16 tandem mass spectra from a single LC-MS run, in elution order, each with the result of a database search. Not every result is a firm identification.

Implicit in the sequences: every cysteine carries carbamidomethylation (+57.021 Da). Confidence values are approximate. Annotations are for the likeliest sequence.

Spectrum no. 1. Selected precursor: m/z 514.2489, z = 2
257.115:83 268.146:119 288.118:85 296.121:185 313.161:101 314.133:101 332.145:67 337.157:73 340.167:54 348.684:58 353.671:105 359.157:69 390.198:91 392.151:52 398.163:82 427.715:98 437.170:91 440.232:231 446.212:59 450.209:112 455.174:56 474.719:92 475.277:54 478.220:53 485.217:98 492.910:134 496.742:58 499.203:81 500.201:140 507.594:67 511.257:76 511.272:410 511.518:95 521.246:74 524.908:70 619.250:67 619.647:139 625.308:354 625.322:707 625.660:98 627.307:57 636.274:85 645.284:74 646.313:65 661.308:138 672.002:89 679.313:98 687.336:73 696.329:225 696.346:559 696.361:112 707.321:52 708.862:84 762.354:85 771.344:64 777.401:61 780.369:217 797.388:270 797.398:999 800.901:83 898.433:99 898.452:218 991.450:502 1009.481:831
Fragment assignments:
mz,ion
440.232,y3
511.272,y4
625.322,y5
313.161,y5++
696.361,y6
348.684,y6++
797.398,y7
898.452,y8
332.145,b3
340.167,y6-NH3++
780.369,y7-NH3
390.198,y7-H2O++
314.133,b3-H2O
500.201,b5-NH3
707.321,b7-H2O
Peptide matches:
* ETTANAHQR [confident, 99%]
Error: -1.0 ppm
Species: Akkermansia muciniphila
Order not fixed by the main ion series: H7-R9

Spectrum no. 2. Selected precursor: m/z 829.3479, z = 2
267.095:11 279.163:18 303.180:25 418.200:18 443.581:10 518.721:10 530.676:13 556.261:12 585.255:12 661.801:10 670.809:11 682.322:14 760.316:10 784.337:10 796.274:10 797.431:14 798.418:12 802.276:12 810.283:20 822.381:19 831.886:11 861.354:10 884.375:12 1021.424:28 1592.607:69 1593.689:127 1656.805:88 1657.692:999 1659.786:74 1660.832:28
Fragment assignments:
mz,ion
303.180,y2
418.200,y3
884.375,y7
1021.424,y8
661.801,y11++
861.354,b8
1657.692,precursor
Peptide matches:
* GMM(+15.99)STIHSYTN(+0.98)DQR [possible, 45%]
* GM(+15.99)MSTIHSYTN(+0.98)DQR [possible, 40%]
These differ only in where the modification sits.
Species: Akkermansia muciniphila

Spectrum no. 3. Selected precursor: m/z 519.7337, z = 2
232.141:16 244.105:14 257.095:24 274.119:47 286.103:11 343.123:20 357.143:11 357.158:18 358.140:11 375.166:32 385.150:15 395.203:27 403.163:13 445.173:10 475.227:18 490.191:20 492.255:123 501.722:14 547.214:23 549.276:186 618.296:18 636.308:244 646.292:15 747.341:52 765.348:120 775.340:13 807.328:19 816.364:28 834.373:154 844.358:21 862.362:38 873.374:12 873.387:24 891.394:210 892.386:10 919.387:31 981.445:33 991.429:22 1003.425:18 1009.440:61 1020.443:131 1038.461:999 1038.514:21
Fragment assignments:
mz,ion
232.141,y2
395.203,y3
492.255,y4
549.276,y5
636.308,y6
765.348,y7
834.373,y8
981.445,y9
274.119,b3
403.163,b4
490.191,b5
547.214,b6
807.328,b8
475.227,y4-NH3
618.296,y6-H2O
747.341,y7-H2O
816.364,y8-H2O
385.150,b4-H2O
375.166,a4
1038.461,precursor
286.103,int(S(-18.01)ES)
343.123,int(S(-18.01)ESG)
Peptide matches:
* GFS(-18.01)ESGPYGR [probable, 85%]
Error: -3.7 ppm
Species: Akkermansia muciniphila
Order not fixed by the main ion series: G9-R10

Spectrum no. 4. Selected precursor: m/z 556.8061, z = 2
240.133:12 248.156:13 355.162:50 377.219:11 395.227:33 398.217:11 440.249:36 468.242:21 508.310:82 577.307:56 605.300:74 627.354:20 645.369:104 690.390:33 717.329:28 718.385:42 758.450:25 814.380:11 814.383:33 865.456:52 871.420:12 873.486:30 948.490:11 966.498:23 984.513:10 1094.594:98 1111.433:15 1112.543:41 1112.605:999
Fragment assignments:
mz,ion
248.156,y2
395.227,y3
508.310,y4
645.369,y5
758.450,y6
873.486,y7
240.133,b2
355.162,b3
468.242,b4
605.300,b5
718.385,b6
865.456,b7
966.498,b8
377.219,y3-H2O
627.354,y5-H2O
948.490,b8-H2O
440.249,a4
577.307,a5
690.390,a6
1112.605,precursor
398.217,int(HLF)
Peptide matches:
* (-18.01)-EKDIHLFTK [likely, 70%]

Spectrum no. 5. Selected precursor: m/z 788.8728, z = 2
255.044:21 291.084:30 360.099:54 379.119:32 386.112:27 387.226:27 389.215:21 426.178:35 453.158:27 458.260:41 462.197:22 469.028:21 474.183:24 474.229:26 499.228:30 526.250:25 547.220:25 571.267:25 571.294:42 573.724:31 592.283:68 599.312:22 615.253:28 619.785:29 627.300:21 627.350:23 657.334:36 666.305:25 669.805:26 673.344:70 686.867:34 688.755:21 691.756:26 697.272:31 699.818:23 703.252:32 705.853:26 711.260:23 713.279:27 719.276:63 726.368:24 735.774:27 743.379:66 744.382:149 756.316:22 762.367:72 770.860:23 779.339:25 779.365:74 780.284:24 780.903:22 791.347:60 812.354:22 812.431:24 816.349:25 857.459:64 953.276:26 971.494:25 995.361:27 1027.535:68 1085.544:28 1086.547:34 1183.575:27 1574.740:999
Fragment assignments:
mz,ion
571.294,y6
743.379,y8
1027.535,y11
599.312,y13++
547.220,b5
744.382,y8 M+1
Peptide matches:
* ECSIGGNIATNAGGPR at M+3 [unlikely, 30%]
* ECSIGGN(+0.98)IATNAGGPR at M+2 [unlikely, 10%]
A deamidated peptide is hard to tell from a heavier isotope of the unmodified one.

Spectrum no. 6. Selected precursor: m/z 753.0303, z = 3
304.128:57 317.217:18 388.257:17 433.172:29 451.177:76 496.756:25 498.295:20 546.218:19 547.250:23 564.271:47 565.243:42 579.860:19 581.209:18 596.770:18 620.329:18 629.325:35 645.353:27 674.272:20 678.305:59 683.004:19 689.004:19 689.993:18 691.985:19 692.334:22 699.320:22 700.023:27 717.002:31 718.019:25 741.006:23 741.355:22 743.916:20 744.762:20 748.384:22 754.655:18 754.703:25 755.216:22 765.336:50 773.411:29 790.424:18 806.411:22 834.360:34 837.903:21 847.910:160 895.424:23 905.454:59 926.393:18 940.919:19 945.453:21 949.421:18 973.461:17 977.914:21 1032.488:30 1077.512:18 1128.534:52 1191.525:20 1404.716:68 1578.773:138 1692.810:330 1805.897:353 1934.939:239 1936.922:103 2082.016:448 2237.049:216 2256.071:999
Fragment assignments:
mz,ion
317.217,y3
388.257,y4
645.353,y6
773.411,y7
945.453,y9
1032.488,y10
629.325,y12++
1404.716,y13
1578.773,y15
1692.810,y16
1805.897,y17
1934.939,y18
2082.016,y19
451.177,b4
564.271,b5
678.305,b6
765.336,b7
620.329,y12-H2O++
837.903,y16-H2O++
304.128,b3-H2O
433.172,b4-H2O
834.360,b8-H2O
926.393,b17-NH3++
1128.534,precursor++
2256.071,precursor
Peptide matches:
* SSFELNSSFKPSGDQEQAIGK at M+1 [confident, 99%]
Species: Akkermansia muciniphila
Order not fixed by the main ion series: K10-P11, G13-D14, E16-Q17, I19-K21

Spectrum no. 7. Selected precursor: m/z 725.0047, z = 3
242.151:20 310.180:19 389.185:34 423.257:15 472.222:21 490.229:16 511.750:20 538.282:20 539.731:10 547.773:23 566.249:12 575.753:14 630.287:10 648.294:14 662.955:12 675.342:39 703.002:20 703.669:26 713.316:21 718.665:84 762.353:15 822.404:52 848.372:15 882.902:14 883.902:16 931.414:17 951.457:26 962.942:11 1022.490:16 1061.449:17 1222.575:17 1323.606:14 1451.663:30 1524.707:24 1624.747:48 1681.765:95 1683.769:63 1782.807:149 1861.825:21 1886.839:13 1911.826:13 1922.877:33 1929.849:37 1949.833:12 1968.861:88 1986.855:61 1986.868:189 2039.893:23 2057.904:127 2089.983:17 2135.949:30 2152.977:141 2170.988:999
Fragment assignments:
mz,ion
310.180,y2
423.257,y3
538.282,y4
675.342,y5
822.404,y6
951.457,y7
1022.490,y8
511.750,y8++
1222.575,y10
1323.606,y11
762.353,y13++
1624.747,y14
1681.765,y15
1782.807,y16
1929.849,y17
1986.868,y18
2057.904,y19
242.151,b3
389.185,b4
490.229,b5
648.294,b7
848.372,b9
1861.825,b18
931.414,b18++
882.902,y16-H2O++
1911.826,y17-H2O
1922.877,y18-CH4SO
1968.861,y18-H2O
2039.893,y19-H2O
472.222,b5-H2O
630.287,b7-H2O
703.002,precursor-CH4SO+++
718.665,precursor-NH3+++
2170.988,precursor
Peptide matches:
* LAGM(+15.99)TGTAETEAAEFHDIYK at M+2 [confident, 99%]
Species: Akkermansia muciniphila
Order not fixed by the main ion series: A8-E9, E11-A12, Y19-K20

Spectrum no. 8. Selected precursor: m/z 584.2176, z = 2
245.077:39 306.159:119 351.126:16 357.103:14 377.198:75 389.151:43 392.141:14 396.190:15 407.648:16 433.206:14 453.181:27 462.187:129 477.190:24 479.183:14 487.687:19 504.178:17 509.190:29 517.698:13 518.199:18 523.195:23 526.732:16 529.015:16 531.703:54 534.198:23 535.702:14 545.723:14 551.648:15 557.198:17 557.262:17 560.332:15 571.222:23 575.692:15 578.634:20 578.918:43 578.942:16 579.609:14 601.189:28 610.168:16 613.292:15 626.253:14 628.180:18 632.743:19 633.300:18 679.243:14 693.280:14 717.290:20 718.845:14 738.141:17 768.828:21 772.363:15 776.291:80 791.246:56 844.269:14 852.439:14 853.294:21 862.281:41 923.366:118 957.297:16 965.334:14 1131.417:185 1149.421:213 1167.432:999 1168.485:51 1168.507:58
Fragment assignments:
mz,ion
306.159,y2
377.198,y3
679.243,y5
776.291,y6
923.366,y7
462.187,y7++
245.077,b2
392.141,b3
628.180,b5
791.246,b6
862.281,b7
453.181,y7-H2O++
517.698,y8-H2O++
518.199,y8-NH3++
610.168,b5-H2O
844.269,b7-H2O
1167.432,precursor
Peptide matches:
* DEFPDYAMR with an aluminium ion in place of three protons (+23.958 Da); the site is not settled [probable, 90%]
Species: Akkermansia muciniphila

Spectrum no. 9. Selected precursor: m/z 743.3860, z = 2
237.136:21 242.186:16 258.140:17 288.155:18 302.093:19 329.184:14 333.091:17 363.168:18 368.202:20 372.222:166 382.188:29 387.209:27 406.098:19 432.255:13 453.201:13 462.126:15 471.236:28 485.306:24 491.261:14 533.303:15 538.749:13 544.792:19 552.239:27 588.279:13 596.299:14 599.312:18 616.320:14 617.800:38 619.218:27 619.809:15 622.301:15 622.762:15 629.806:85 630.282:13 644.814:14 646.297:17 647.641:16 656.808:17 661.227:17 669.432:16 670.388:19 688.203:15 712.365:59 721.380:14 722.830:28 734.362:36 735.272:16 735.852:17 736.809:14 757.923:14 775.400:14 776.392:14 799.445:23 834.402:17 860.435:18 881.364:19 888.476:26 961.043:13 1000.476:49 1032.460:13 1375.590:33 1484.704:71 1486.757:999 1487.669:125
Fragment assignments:
mz,ion
372.222,y3
485.306,y4
669.432,y6
629.806,y11++
387.209,b3
1000.476,b9
258.140,y2-NH3
Peptide matches:
* LICDGEQALIPQK at M+1 [possible, 50%]

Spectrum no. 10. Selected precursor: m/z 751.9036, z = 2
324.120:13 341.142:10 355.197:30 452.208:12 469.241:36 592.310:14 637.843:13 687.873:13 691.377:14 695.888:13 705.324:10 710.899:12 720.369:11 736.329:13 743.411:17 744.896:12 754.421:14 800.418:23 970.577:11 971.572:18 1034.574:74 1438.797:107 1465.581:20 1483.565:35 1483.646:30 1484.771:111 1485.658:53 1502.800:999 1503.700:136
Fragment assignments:
mz,ion
592.310,y6
691.377,y7
1034.574,y10
341.142,b3
469.241,b4
637.843,y12-NH3++
324.120,b3-NH3
452.208,b4-NH3
1502.800,precursor
Peptide matches:
* NPEKPFVVIM(+15.99)GGAK [probable, 90%]
Error: -2.4 ppm
Species: Akkermansia muciniphila
Order not fixed by the main ion series: N1-E3, P5-V7, I9-K14

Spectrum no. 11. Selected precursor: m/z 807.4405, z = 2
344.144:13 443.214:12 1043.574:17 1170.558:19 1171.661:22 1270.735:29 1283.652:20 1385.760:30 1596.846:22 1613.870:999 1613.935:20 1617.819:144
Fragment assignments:
mz,ion
1043.574,y10
1171.661,y11
1270.735,y12
1385.760,y13
344.144,b3
443.214,b4
1170.558,b11
1283.652,b12
1613.870,precursor
Peptide matches:
* LDDVKDNAAVEIAIK [probable, 90%]
Error: -0.5 ppm
Species: Akkermansia muciniphila
Order not fixed by the main ion series: L1-D2, D6-E11, A13-K15

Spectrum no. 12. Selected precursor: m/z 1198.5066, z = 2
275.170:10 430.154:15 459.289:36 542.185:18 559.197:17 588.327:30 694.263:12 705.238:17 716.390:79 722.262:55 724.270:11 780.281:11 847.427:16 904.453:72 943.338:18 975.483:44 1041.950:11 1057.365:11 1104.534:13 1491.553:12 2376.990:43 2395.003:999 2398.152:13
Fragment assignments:
mz,ion
275.170,y2
459.289,y4
588.327,y5
716.390,y7
847.427,y8
904.453,y9
975.483,y10
1104.534,y11
430.154,b4
559.197,b5
722.262,b6
1057.365,b9
1491.553,b13
705.238,b6-NH3
694.263,a6
2395.003,precursor
Peptide matches:
* NAEDEYGYDSFEAGMGAEAIQK at M+1 [confident, 99%]
Species: Akkermansia muciniphila
Order not fixed by the main ion series: N1-D4, G7-D9, S10-F11, G16-A17, A19-I20, Q21-K22

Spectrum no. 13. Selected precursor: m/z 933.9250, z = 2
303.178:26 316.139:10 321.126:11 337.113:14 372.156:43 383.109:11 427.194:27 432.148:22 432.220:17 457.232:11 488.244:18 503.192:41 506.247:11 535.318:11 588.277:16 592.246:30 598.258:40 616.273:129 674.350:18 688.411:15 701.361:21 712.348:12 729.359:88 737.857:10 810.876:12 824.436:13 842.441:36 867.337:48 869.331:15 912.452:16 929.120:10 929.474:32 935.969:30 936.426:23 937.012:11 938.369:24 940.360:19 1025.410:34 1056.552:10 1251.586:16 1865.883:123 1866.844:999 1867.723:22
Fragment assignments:
mz,ion
303.178,y3
432.220,y4
592.246,y5
867.337,y8
938.369,y9
1025.410,y10
1251.586,y12
432.148,b4
503.192,b5
616.273,b6
729.359,b7
842.441,b8
929.474,b9
598.258,b6-H2O
824.436,b8-H2O
912.452,b9-NH3
588.277,a6
701.361,a7
1866.844,precursor
Peptide matches:
* MN(+0.98)GQAIIISASGMCEAGR [probable, 90%]
Error: -4.3 ppm
Species: Akkermansia muciniphila
Order not fixed by the main ion series: M1-Q4, S11-M13, A16-R18

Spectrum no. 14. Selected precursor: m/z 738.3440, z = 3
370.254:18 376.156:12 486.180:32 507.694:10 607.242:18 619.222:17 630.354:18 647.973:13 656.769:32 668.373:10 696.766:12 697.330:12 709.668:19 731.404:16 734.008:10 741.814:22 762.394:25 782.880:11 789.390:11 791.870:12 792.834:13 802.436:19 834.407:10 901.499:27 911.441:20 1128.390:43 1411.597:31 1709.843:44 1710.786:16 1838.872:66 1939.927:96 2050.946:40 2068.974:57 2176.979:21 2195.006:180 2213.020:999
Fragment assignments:
mz,ion
630.354,y6
731.404,y7
802.436,y8
901.499,y9
762.394,y15++
1709.843,y17
1838.872,y18
1939.927,y19
2068.974,y20
619.222,b6
1128.390,b11
1411.597,b14
789.390,y16-NH3++
911.441,y18-NH3++
2050.946,y20-H2O
486.180,b5-H2O
2213.020,precursor
Peptide matches:
* SGETEDATIADIAVATNAGQIK with a calcium ion in place of two protons (+37.947 Da); the site is not settled [probable, 90%]

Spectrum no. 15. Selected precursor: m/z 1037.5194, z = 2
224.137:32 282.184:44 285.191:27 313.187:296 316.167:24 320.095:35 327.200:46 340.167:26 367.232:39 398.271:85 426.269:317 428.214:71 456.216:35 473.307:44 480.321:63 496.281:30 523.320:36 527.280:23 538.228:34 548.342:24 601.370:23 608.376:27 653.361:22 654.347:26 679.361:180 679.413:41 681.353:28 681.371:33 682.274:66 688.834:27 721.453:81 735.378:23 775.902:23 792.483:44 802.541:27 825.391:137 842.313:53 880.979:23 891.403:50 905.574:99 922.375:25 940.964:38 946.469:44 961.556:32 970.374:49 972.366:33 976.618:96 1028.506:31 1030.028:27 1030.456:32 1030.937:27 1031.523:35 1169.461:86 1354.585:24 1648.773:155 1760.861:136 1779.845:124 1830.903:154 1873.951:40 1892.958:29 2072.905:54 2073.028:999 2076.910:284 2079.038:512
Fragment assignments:
mz,ion
538.228,y5
682.274,y7
842.313,y8
970.374,y10
1169.461,y12
1648.773,y17
313.187,b4
426.269,b5
523.320,b6
721.453,b8
792.483,b9
905.574,b10
976.618,b11
224.137,b3-H2O
285.191,a4
1028.506,precursor-H2O++
367.232,int(PVVA)
Peptide matches:
* AAVAIPVVALAQGACGSGSCSK [confident, 99%]
Error: -5.0 ppm
Species: Akkermansia muciniphila
Order not fixed by the main ion series: A1-A4, G13-A14, G16-S17, G18-K22

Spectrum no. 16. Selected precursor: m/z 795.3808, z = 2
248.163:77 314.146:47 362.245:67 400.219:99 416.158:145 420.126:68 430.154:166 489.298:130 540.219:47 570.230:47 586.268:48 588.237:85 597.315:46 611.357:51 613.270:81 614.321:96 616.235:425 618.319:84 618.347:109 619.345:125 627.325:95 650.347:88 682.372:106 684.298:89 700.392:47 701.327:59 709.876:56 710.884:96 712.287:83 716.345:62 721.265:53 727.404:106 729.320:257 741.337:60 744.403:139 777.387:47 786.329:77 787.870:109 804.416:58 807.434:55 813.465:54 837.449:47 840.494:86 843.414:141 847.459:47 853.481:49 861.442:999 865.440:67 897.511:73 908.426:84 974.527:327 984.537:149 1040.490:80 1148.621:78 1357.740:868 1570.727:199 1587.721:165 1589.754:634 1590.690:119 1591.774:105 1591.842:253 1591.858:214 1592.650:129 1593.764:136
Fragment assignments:
mz,ion
248.163,y2
489.298,y4
618.347,y5
804.416,y6
861.442,y7
974.527,y8
430.154,b4
616.235,b5
729.320,b6
786.329,b7
712.287,b6-NH3
588.237,a5
701.327,a6
1589.754,precursor
416.158,int(NDW)
Peptide matches:
* AENDWLGWEQLTK [confident, 99%]
Error: -3.2 ppm
Order not fixed by the main ion series: A1-D4, Q10-L11, T12-K13

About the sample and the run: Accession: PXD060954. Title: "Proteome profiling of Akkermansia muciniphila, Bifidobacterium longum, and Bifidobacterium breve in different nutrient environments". Species sampled: Akkermansia muciniphila ATCC BAA-835. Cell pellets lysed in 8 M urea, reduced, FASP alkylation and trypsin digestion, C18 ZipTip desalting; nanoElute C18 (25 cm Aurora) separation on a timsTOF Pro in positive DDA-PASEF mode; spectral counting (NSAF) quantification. Recorded for this sample: strain: ATCC BAA-835; treatment: monoculture; medium: BHI base medium; material: cell pellet; time: 24 h. The sample was digested using trypsin. Run on timsTOF Pro.